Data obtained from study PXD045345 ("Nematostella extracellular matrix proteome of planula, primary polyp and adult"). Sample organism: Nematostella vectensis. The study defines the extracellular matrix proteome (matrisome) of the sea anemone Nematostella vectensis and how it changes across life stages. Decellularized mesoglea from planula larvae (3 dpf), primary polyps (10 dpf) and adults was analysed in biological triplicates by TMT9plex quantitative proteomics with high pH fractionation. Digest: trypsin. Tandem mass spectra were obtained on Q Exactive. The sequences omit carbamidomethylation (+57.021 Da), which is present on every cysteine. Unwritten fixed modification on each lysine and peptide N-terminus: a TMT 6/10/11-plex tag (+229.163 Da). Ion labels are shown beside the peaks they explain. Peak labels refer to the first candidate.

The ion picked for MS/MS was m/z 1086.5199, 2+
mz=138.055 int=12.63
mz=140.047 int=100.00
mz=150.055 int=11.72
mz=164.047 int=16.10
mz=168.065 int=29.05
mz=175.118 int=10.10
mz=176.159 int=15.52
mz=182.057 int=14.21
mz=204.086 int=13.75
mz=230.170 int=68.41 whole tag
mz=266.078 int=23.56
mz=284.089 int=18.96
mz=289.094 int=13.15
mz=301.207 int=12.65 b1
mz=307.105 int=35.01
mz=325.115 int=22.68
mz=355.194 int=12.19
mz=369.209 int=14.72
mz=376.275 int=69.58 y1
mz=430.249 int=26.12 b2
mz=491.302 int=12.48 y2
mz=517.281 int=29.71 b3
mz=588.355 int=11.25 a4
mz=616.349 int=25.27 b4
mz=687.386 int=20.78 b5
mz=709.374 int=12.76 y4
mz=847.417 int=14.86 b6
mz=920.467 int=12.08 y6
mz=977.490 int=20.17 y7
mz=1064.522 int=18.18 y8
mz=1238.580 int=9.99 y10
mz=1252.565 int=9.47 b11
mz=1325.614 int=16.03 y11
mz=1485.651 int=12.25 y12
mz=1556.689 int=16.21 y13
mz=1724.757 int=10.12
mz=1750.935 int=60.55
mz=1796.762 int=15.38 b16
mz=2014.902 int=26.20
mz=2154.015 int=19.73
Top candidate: AESVACSSSSGPNSMDK [0.99]
Modifications: only the fixed ones | Formula: C81[13C]8H148N22[15N]2O34S2 | Calculated mass: 2171.0240 Da | Error: +0.6 ppm | Matched intensity: 47% | Cleavages seen: 13 of 16 | Neutral mass: 2171.025 Da | Residues the ladder does not order: P12-N13, S14-M15